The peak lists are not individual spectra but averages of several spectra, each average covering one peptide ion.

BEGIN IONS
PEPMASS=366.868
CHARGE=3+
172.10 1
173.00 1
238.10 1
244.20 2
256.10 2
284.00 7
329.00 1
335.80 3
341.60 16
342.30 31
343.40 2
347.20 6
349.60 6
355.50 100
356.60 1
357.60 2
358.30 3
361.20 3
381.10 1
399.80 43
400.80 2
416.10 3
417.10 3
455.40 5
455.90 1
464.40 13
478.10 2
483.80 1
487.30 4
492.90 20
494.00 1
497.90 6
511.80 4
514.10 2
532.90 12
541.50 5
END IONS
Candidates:
1. NGEDPVAIRK: 0.99
PTMs: none | Protein: Succinate dehydrogenase flavoprotein subunit (sdhA, P0AC41) | Protein positions: 452-461 | Organism: Escherichia coli
Explained peaks:
399.80: y7^2
342.30: b7^2 or y6^2
492.90: y9^2
464.40: y8^2
487.30: y4
416.10: b4

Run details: Species: Escherichia coli. Fragmentation | CID. Fragment tolerance: 0.5 m/z.